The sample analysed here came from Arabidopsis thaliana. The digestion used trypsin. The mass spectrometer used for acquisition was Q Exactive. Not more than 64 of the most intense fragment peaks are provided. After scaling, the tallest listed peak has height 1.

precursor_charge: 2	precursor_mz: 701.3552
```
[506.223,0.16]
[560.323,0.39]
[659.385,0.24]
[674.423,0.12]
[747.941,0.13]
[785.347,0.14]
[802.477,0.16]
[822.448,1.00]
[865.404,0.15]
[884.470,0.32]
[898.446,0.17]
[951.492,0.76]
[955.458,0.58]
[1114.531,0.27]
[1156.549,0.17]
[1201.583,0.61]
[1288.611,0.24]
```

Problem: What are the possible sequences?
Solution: {"LSSYEYVSQGLR": "99%"}

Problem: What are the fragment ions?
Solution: y5 at 560.323, y6 at 659.385, y7 at 822.448, y8 at 951.492, y10 at 1201.583, y11 at 1288.611

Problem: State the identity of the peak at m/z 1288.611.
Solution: The peak at m/z 1288.611 is assigned to y11, which represents the last 11 residues (SSYEYVSQGLR), charge 1+.